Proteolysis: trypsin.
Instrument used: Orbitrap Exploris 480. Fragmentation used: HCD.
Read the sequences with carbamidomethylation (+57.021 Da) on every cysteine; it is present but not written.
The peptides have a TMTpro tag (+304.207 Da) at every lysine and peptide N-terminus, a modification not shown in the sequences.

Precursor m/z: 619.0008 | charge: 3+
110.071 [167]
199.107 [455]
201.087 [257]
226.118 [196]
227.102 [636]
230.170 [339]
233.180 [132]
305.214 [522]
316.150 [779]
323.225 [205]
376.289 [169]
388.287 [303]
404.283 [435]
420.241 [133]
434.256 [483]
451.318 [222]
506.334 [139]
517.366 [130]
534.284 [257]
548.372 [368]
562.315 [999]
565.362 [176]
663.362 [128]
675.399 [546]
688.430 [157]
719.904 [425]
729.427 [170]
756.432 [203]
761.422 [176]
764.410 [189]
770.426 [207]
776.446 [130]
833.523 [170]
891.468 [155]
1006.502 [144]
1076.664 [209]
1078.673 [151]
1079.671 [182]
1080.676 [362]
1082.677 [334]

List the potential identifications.
- EQLTN(+0.98)DKTPEA [0.99]

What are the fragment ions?
ion	m/z
y2-H2O	201.087
whole tag	305.214
y3	316.150
b1	434.256
b2	562.315
internal N(+0.98)DK	663.362
b3	675.399
b7 2+	719.904
b8-H2O 2+	761.422
internal TN(+0.98)DK	764.410
b8 2+	770.426
b4	776.446
b5	891.468
b6	1006.502

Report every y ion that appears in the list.
y3.

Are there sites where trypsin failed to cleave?
Total missed: 1 (after K7).